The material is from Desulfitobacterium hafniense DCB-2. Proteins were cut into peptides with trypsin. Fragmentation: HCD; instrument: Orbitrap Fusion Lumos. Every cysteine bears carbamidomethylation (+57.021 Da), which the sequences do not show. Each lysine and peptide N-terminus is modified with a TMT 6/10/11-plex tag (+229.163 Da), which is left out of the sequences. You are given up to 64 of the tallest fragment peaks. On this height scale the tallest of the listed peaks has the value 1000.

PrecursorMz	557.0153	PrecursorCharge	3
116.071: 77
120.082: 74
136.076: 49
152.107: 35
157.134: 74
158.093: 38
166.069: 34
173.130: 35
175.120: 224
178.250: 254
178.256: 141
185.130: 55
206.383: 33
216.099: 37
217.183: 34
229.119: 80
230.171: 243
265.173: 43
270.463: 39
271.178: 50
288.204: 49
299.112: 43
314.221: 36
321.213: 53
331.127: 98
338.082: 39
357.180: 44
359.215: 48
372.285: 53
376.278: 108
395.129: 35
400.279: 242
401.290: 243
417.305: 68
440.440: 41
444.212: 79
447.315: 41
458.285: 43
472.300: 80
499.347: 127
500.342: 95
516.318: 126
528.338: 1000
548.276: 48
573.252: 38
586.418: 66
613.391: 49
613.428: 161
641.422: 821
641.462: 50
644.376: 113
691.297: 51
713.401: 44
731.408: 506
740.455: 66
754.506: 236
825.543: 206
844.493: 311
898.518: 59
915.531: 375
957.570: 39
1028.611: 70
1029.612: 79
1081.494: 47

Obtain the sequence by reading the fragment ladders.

The uncharged mass of the precursor at m/z 557.0153 (3+) is 1668.024 Da.

The y ladder begins at 19.018 (water plus a proton) and is read from the C-terminus:
y1 175.120: +156.102 = R
y2 288.204: +113.084 = L/I
y3 401.290: +113.086 = L/I
y4 516.318: +115.028 = D
y5 644.376: +128.058 = Q
y6 731.408: +87.032 = S
y7 844.493: +113.085 = L/I
y8 915.531: +71.038 = A
y9 1028.611: +113.080 = L/I
Remaining mass between the last y ion and MH+: 640.42 = a gap, not read here

The b series goes from the N-terminus, and its starting value is a proton (1.007):
b2 400.279: +399.272 = possibly A + V, or G + L/I, after taking off the terminal +229.16 (order not shown)
b3 528.338: +128.059 = Q
b4 641.422: +113.084 = L/I
b5 754.506: +113.084 = L/I
b6 825.543: +71.037 = A

Reading, N- to C-terminus: <gap 399.272>QLLALSQDLLR (unresolved stretches are given as masses). Mass does not tell L from I, so L stands for either.

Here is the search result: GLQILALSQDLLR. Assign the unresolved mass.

399.272 = [TMT6plex]-GL (calculated 399.268)
Total: 1668.014 Da calculated, 1668.024 Da from the precursor.

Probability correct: 99%
Peak annotations: [(157.134, "int. LA-CO"), (158.093, "y1-NH3"), (175.120, "y1"), (185.130, "int. LA"), (216.099, "int. SQ"), (229.119, "int. DL"), (230.171, "whole tag"), (271.178, "y2-NH3"), (288.204, "y2"), (331.127, "int. SQD"), (357.180, "int. QDL"), (372.285, "a2"), (400.279, "b2"), (401.290, "y3"), (444.212, "int. LSQD"), (500.342, "a3"), (516.318, "y4"), (528.338, "b3"), (613.428, "a4"), (641.422, "b4"), (644.376, "y5"), (713.401, "y6-H2O"), (731.408, "y6"), (754.506, "b5"), (825.543, "b6"), (844.493, "y7"), (915.531, "y8"), (1028.611, "y9"), (1029.612, "y9 isotope")]